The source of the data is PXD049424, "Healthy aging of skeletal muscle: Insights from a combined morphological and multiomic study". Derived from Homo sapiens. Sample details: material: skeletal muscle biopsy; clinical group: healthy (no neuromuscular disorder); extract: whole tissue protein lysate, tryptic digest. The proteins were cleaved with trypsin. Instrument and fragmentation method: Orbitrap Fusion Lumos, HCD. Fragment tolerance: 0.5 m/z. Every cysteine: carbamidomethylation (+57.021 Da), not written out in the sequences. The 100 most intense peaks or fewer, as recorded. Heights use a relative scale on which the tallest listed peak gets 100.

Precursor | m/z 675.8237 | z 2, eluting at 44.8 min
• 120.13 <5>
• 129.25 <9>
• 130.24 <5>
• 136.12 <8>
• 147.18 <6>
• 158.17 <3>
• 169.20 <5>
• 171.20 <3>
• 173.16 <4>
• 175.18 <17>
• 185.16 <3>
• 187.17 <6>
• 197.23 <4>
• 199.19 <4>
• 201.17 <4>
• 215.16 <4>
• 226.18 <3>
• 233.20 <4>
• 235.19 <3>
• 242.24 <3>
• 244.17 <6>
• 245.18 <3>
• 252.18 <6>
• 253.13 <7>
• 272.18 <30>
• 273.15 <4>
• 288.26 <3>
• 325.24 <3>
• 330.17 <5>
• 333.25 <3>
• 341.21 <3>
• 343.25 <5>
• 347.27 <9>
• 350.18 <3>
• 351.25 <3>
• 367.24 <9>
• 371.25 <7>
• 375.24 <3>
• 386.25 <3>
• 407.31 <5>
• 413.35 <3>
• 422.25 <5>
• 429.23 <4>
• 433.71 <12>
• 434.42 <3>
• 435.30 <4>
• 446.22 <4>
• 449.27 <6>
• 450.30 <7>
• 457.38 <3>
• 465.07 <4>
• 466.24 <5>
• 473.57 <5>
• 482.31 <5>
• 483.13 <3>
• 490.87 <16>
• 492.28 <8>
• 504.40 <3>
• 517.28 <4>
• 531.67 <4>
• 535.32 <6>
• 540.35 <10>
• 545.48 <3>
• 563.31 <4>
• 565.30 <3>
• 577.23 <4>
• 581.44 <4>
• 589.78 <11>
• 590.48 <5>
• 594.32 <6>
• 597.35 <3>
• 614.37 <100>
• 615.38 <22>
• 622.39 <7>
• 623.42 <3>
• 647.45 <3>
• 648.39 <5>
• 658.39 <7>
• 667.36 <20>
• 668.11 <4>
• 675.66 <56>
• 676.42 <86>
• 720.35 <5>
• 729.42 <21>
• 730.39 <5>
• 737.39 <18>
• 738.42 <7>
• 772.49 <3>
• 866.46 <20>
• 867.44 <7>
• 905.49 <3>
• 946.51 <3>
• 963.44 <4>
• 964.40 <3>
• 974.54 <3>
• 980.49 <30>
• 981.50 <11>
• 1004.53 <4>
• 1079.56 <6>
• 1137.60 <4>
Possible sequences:
  GDVVNHDPAVGDR (very high)
Monoisotopic mass: 1349.6324 Da; Intensity explained: 50%; Backbone bonds with an ion: 10 of 12; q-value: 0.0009; Source protein: Glycogen phosphorylase, muscle form (PYGM, P11217); Protein's organism: Homo sapiens; Specificity: one end was not made by the enzyme
Fragment annotation: y1 = 175.18, y3 = 347.27, y4 = 446.22, y5 = 517.28, y6 = 614.37, y7 = 729.42, y8 = 866.46, y8++ = 433.71, y9 = 980.49, y9++ = 490.87, y10 = 1079.56, y10++ = 540.35, y11++ = 589.78, b2 = 173.16, b3 = 272.18, b4 = 371.25, b6 = 622.39, b7 = 737.39, b9 = 905.49, b10 = 1004.53, y1-NH3 = 158.17, y3-NH3 = 330.17, y4-NH3 = 429.23, y6-NH3 = 597.35, y9-NH3 = 963.44, b7-NH3 = 720.35, a3 = 244.17, a4 = 343.25, a5 = 457.38, y6 13C = 615.38, b6 13C = 623.42, y7 13C = 730.39, b7 13C = 738.42, y8 13C = 867.44, y9-NH3 13C = 964.40, y9 13C = 981.50